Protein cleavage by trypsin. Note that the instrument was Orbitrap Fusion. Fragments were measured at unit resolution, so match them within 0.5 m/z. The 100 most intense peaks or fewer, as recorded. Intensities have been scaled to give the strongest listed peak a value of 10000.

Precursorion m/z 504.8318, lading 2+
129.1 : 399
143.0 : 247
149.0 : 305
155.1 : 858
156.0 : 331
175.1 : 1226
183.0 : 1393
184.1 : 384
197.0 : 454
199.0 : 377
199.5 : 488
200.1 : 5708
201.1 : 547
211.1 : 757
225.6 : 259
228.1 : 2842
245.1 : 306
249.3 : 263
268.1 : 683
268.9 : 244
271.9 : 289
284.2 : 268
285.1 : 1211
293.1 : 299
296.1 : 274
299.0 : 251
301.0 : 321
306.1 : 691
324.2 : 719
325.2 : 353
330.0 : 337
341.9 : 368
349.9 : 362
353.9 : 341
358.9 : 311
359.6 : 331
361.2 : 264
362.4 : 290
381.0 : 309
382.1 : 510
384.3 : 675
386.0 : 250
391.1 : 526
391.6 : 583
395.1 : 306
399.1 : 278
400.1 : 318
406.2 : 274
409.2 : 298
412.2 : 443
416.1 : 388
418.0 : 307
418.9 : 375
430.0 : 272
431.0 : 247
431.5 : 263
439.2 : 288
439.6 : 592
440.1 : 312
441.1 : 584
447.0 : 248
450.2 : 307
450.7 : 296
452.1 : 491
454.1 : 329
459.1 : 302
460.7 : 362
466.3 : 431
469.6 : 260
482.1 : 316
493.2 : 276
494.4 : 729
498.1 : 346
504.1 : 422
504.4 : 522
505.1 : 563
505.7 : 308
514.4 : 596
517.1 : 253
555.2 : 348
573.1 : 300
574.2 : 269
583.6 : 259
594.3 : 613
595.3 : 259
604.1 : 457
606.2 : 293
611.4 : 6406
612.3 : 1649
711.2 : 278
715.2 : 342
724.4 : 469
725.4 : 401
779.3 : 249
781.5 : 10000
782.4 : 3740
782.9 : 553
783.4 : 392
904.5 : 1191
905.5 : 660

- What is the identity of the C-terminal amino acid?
  Arginine, i.e. R.

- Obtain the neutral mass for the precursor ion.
  From (m/z − 1.00728) × 2 we get 1007.649 Da.

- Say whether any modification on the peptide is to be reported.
  No reportable modification.

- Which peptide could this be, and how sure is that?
  NIGLPLIIR
Probability correct: 0.99
Other candidates: none in contention

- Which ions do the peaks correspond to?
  [(175.1, "y1"), (514.4, "y4"), (611.4, "y5"), (724.4, "y6"), (781.5, "y7"), (228.1, "b2"), (285.1, "b3"), (384.3, "y3-NH3"), (211.1, "b2-NH3"), (268.1, "b3-NH3"), (200.1, "a2"), (612.3, "y5 M+1"), (782.4, "y7 M+1")]

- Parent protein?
  Biosynthetic arginine decarboxylase (speA, Q116S0), residues 94 to 102.

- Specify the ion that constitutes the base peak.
  Peak m/z 781.5 -> y7: the last 7 residues (GLPLIIR), charge 1+.

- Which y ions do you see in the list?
  y1, y4, y5, y6 and y7.